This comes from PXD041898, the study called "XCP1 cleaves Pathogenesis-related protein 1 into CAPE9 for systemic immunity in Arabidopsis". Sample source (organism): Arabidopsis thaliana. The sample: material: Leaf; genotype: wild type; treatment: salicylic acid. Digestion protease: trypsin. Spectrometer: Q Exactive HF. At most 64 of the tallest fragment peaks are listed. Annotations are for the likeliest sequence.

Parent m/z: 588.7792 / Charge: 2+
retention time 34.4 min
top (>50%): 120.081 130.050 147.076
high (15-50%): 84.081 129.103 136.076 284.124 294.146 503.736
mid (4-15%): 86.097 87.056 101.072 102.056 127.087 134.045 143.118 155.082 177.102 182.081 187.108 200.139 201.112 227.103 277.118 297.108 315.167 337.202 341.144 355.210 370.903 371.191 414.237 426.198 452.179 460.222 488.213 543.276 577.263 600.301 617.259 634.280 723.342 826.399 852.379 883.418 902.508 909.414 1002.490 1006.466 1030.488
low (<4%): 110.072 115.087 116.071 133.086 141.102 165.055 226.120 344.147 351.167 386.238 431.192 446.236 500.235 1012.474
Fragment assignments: 84.081 [K-17 immonium]; 101.072 [Q immonium]; 102.056 [E immonium]; 120.081 [F immonium]; 127.087 [GP-28 internal]; 130.050 [y1-17]; 147.076 [y1]; 155.082 [GP internal]; 200.139 [b2]; 227.103 [PE internal]; 277.118 [y2-17]; 284.124 [EGP internal]; 294.146 [y2]; 315.167 [b3]; 341.144 [GPEG internal]; 344.147 [DVE internal]; 351.167 [y3]; 386.238 [a4]; 414.237 [b4]; 431.192 [PEGF internal]; 543.276 [b5]; 577.263 [y5]; 600.301 [b6]; 617.259 [y6-17]; 634.280 [y6]; 826.399 [b8]; 883.418 [b9]; 1002.490 [a10]; 1012.474 [b10-18]; 1030.488 [b10]
Suggested sequence: AKDVEGPEGFQ, probability 0.99
Formula: C51H77N13O19; Calculated monoisotopic mass: 1175.5459 Da; Mass error: -1.7 ppm; Backbone bonds with an ion: 8 of 10; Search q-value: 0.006; Neutral mass: 1175.544 Da; Termini: one end was not made by the enzyme; Order not shown by the fragments: A1-K2, P7-E8